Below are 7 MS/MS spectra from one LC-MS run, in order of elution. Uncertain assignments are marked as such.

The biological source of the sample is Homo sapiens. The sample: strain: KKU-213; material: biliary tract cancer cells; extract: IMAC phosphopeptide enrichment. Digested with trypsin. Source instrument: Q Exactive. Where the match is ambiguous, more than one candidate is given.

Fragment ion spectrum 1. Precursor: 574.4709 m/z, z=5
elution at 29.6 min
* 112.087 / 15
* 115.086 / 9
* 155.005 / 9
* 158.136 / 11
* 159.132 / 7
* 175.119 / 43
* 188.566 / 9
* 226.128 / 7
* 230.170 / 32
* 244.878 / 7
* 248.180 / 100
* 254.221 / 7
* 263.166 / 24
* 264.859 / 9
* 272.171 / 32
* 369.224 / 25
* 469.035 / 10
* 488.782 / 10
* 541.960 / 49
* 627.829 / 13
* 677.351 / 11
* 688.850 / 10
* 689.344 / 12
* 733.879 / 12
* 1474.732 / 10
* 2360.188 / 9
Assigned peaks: -
Shortlist: no confident match
Precursor neutral mass: 2867.318 Da

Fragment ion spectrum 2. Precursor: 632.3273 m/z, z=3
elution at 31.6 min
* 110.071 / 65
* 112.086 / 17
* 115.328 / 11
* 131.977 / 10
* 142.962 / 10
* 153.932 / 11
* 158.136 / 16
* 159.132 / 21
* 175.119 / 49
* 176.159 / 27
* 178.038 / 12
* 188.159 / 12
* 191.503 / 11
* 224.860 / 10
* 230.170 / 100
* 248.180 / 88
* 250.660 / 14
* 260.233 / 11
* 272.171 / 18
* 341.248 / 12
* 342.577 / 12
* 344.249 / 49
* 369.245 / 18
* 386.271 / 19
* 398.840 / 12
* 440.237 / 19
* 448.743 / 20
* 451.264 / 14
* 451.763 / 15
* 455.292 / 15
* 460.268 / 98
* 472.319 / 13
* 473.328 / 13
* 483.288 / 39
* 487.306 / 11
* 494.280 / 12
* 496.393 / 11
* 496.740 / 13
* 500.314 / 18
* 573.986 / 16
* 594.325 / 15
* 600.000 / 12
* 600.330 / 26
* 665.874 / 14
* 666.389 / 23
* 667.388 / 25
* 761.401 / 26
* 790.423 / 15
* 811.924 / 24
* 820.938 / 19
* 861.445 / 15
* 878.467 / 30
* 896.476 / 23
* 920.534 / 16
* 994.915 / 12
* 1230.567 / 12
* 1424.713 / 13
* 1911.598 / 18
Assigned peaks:
175.119 y1 +R
386.271 b1 +[TMT6plex]-R
500.314 b2 +N
250.660 b2²⁺
896.476 b6
448.743 b6²⁺
451.264 y5-H3PO4²⁺
483.288 b2-NH3
666.389 b4-H2O
878.467 b6-H2O
472.319 a2
110.071 Imm-H
112.086 Imm-R-NH3
230.170 whole tag
451.763 y5-H3PO4²⁺ M+1
Shortlist: {"[TMT6plex]-RNPSPDHS[Phospho]YK[TMT6plex]R": "probable, 85%", "something else": "outside chance, 15%"}
Modifications: a TMT 6/10/11-plex tag on the N-terminus, phosphorylation on S8 and a TMT 6/10/11-plex tag on K10; Mass error: -0.8 ppm; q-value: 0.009; Precursor neutral mass: 1893.960 Da

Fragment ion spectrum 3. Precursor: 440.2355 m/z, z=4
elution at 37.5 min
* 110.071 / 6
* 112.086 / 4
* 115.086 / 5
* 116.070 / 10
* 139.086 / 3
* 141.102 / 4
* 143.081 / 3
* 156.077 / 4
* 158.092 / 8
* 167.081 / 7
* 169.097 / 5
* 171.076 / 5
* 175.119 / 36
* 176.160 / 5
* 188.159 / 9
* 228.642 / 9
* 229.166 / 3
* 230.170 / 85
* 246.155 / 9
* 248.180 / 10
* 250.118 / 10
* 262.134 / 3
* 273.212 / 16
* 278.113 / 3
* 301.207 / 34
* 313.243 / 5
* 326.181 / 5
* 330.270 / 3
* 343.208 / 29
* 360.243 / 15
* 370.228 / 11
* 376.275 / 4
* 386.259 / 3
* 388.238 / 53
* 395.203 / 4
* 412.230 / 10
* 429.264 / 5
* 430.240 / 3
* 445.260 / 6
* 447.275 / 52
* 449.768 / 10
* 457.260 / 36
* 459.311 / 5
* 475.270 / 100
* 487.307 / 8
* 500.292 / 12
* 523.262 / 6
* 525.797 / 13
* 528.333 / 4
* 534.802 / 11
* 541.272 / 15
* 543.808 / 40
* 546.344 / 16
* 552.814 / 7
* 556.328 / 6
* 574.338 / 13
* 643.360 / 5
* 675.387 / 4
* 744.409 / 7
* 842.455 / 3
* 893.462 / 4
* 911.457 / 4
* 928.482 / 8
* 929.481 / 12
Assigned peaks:
175.119 y1 +R
246.155 y2 +A
343.208 y3 +P
301.207 b1 +[TMT6plex]-A
388.238 b2 +S
475.270 b3 +S
574.338 b4 +V
158.092 y1-NH3
326.181 y3-NH3
412.230 y4-H3PO4
541.272 y5-H3PO4
449.768 y6-H3PO4²⁺
500.292 y7-H3PO4²⁺
543.808 y8-H3PO4²⁺
370.228 b2-H2O
457.260 b3-H2O
556.328 b4-H2O
643.360 b5-H2O
744.409 b6-H2O
273.212 a1
360.243 a2
447.275 a3
546.344 a4
141.102 int PA-CO
169.097 int PA
459.311 int TK[TMT6plex]
487.307 int K[TMT6plex]E
675.387 int STK[TMT6plex]E
112.086 Imm-R-NH3
230.170 whole tag
Shortlist: {"[TMT6plex]-ASSVSTK[TMT6plex]ES[Phospho]PAR": "probable, 90%", "[TMT6plex]-ASSVST[Phospho]K[TMT6plex]ESPAR": "outside chance, 5%"}
The site of the modification is ambiguous.
Modifications: a TMT 6/10/11-plex tag on the N-terminus, a TMT 6/10/11-plex tag on K7 and phosphorylation on S9; Mass error: +0.2 ppm; Precursor neutral mass: 1756.913 Da

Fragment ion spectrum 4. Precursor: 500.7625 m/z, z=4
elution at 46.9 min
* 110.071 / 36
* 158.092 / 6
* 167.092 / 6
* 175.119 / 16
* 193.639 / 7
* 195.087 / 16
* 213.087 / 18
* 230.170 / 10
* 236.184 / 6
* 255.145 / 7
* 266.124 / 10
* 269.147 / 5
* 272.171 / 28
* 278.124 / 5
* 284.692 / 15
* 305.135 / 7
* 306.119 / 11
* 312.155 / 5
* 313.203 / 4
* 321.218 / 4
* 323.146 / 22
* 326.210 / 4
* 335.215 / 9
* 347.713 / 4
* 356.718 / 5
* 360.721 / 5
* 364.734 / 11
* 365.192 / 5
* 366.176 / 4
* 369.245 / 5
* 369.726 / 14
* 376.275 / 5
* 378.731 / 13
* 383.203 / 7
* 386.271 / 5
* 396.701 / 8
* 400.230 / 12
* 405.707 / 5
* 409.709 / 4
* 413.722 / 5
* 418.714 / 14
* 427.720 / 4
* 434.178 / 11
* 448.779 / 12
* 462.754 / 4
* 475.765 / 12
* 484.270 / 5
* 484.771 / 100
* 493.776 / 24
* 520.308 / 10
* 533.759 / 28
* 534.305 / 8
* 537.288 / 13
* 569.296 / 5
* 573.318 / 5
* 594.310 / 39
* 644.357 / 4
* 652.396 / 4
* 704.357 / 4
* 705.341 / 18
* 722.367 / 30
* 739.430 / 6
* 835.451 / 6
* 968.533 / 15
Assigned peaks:
175.119 y1 +R
272.171 y2 +P
400.230 y3 +Q
537.288 y4 +H
269.147 y4²⁺
594.310 y5 +G
722.367 y6 +Q
835.451 y7 +I
386.271 b1 +[TMT6plex]-R
193.639 b1²⁺
427.720 b5²⁺
533.759 b7²⁺ +PD
158.092 y1-NH3
255.145 y2-NH3
383.203 y3-NH3
705.341 y6-NH3
284.692 b3-H3PO4²⁺
335.215 b4-H3PO4²⁺
378.731 b5-H3PO4²⁺
418.714 b5-H2O²⁺
968.533 b7-H3PO4
484.771 b7-H3PO4²⁺
534.305 b8-H3PO4²⁺
167.092 int GH-CO
195.087 int GH
213.087 int PD
266.124 int HQ
312.155 int PDV
323.146 int QGH
110.071 Imm-H
230.170 whole tag
Shortlist: {"[TMT6plex]-RLS[Phospho]TSPDVIQGHQPR": "probable, 90%", "[TMT6plex]-RLST[Phospho]SPDVIQGHQPR": "outside chance, 5%"}
The site of the modification is ambiguous.
Modifications: a TMT 6/10/11-plex tag on the N-terminus and phosphorylation on S3; Mass error: +0.3 ppm; Precursor neutral mass: 1999.021 Da

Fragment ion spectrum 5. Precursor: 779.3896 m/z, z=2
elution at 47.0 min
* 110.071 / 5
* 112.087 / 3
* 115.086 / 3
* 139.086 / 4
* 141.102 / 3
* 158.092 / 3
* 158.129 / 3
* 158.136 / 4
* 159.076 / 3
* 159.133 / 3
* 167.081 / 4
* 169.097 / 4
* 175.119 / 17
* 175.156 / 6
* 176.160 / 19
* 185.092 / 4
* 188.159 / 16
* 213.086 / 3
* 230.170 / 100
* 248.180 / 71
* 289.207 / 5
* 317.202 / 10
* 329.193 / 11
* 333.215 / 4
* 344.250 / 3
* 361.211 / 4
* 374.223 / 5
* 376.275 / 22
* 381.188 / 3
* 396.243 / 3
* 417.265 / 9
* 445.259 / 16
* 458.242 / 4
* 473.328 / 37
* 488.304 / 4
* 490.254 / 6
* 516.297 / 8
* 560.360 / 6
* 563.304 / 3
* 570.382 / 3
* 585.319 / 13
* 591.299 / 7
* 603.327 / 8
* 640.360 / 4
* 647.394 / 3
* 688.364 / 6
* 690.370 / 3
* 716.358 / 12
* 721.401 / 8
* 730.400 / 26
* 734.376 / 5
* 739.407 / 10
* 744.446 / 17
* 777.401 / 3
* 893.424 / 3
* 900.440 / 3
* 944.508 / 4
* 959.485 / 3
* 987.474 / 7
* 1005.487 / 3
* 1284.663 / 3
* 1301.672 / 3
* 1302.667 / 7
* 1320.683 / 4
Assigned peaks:
376.275 y1 +K[TMT6plex]
473.328 y2 +P
560.360 y3 +S
647.394 y4 +S
744.446 y5 +P
317.202 b1 +[TMT6plex]-S
374.223 b2 +G
445.259 b3 +A
516.297 b4 +A
944.508 y7-H3PO4
585.319 b5-H3PO4
716.358 b6-H3PO4
900.440 b8-H3PO4
987.474 b9-H3PO4
289.207 a1
417.265 a3
488.304 a4
730.400 precursor-H3PO4²⁺
230.170 whole tag
Shortlist: {"[TMT6plex]-SGAAS[Phospho]MPSSPK[TMT6plex]": "probable, 95%"}
Modifications: a TMT 6/10/11-plex tag on the N-terminus, phosphorylation on S5 and a TMT 6/10/11-plex tag on K11; Mass error: -1.9 ppm; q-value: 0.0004; Precursor neutral mass: 1556.765 Da

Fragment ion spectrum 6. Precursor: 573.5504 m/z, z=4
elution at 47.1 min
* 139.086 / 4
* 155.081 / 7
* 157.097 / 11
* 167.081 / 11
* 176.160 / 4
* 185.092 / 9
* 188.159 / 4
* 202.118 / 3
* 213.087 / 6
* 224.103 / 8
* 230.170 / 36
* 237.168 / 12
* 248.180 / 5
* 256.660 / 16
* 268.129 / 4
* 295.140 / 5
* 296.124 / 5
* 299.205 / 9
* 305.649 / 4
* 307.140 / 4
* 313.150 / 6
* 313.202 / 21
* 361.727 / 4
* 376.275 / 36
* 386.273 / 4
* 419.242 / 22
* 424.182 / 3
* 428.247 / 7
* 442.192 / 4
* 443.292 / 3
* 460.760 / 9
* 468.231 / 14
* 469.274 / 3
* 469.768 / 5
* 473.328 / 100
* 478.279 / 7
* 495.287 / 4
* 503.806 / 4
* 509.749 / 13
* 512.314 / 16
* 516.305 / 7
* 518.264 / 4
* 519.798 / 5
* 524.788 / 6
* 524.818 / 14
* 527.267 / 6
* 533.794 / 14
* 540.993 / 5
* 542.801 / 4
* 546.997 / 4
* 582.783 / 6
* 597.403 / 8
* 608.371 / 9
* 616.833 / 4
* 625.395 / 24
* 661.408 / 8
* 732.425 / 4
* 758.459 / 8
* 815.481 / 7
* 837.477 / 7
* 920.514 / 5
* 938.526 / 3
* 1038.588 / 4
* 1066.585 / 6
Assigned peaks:
376.275 y1 +K[TMT6plex]
473.328 y2 +P
237.168 y2²⁺
661.408 y4 +ST
758.459 y5 +P
815.481 y6 +G
386.273 b1 +[TMT6plex]-R
443.292 b2 +G
305.649 b3²⁺ +S[Phospho]
468.231 b6²⁺ +LPD
582.783 b8²⁺ +TQ
512.314 b3-H3PO4
256.660 b3-H3PO4²⁺
625.395 b4-H3PO4
313.202 b4-H3PO4²⁺
361.727 b5-H3PO4²⁺
837.477 b6-H3PO4
419.242 b6-H3PO4²⁺
938.526 b7-H3PO4
469.768 b7-H3PO4²⁺
509.749 b7-H2O²⁺
1066.585 b8-H3PO4
533.794 b8-H3PO4²⁺
155.081 int GP
157.097 int PS-CO
167.081 int PS-H2O
185.092 int PS
213.087 int PD
295.140 int QPS-H2O
313.150 int QPS
442.192 int PDTQ
230.170 whole tag
Shortlist: {"[TMT6plex]-RGS[Phospho]LPDTQPSQGPSTPK[TMT6plex]": "secure, 99%"}
Modifications: a TMT 6/10/11-plex tag on the N-terminus, phosphorylation on S3 and a TMT 6/10/11-plex tag on K17; Mass error: +0.0 ppm; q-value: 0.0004; Precursor neutral mass: 2290.172 Da

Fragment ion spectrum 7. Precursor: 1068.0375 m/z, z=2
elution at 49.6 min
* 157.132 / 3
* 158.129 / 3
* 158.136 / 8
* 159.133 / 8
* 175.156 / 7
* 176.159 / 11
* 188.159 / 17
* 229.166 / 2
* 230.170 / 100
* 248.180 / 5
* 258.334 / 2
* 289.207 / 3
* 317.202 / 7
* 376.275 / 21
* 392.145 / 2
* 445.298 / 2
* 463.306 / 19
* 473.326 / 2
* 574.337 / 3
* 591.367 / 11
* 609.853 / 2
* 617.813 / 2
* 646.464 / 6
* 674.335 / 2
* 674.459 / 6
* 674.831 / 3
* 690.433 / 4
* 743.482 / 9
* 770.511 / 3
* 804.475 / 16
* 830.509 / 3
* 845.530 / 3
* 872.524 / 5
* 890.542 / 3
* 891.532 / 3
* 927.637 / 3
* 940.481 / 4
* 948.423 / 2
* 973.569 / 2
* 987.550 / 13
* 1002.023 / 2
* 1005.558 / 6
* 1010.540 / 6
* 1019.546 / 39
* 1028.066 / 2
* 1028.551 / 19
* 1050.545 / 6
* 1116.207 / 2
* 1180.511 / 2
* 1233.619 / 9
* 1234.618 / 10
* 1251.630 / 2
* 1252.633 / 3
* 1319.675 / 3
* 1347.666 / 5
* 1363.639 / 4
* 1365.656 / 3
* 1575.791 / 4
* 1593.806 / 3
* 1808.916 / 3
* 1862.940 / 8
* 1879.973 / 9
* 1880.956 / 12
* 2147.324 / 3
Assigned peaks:
376.275 y1 +K[TMT6plex]
463.306 y2 +S
591.367 y3 +Q
690.433 y4 +V
804.475 y5 +N
1050.545 y7 +MD
317.202 b1 +[TMT6plex]-S
674.459 b2 +K[TMT6plex]
445.298 y2-H2O
574.337 y3-NH3
1363.639 y10-H3PO4
743.482 b3-H3PO4
872.524 b4-H3PO4
987.550 b5-H3PO4
1233.619 b7-H3PO4
1347.666 b8-H3PO4
674.335 b8-H3PO4²⁺
289.207 a1
646.464 a2
230.170 whole tag
674.831 b8-H3PO4²⁺ M+1
1234.618 b7-H3PO4 M+1
Shortlist: {"[TMT6plex]-SK[TMT6plex]S[Phospho]EDMDNVQSK[TMT6plex]": "secure, 99%"}
Modifications: a TMT 6/10/11-plex tag on the N-terminus, a TMT 6/10/11-plex tag on K2, phosphorylation on S3 and a TMT 6/10/11-plex tag on K12; Mass error: +0.9 ppm; Precursor neutral mass: 2134.060 Da